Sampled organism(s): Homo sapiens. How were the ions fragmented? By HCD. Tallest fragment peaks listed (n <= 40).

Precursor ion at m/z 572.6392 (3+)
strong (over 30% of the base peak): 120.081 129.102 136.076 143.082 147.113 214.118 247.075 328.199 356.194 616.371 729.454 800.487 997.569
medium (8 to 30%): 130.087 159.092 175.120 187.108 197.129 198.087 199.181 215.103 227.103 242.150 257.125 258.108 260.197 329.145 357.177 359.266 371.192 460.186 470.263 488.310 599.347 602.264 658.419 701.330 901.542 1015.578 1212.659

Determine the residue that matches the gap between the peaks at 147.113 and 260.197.
Subtraction gives 113.084, which matches the residue mass of leucine or isoleucine (L/I) (113.084).

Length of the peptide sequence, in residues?
The peptide has 17 residues.

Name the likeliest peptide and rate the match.
AAGGVMDVNTALQEVLK 0.99

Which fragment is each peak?
y1-H2O (129.102), y1-NH3 (130.087), b2 (143.082), y1 (147.113), internal-DV-CO (187.108), internal-VN (214.118), internal-DV (215.103), internal-LQ (242.150), internal-MD (247.075), b4 (257.125), internal-QE (258.108), y2 (260.197), a5 (328.199), internal-DVN (329.145), b5 (356.194), internal-QEV (357.177), y3 (359.266), internal-LQE (371.192), internal-MDVN (460.186), internal-LQEV (470.263), y4 (488.310), y5-NH3 (599.347), b7 (602.264), y5 (616.371), b8 (701.330), y6 (729.454), y7 (800.487), y8 (901.542), y9-H2O (997.569), y9 (1015.578), y11-NH3 (1212.659)

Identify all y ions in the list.
y1, y2, y3, y4, y5, y6, y7, y8 and y9.

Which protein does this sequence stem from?
Small ribosomal subunit protein eS12 (RPS12, P25398), residues 7 to 23.

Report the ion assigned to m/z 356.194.
The ion at m/z 356.194 is b5, corresponding to the first 5 residues (AAGGV), charge 1+.

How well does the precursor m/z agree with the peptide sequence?
Against the calculated m/z of 572.6381, the error is +2.0 ppm.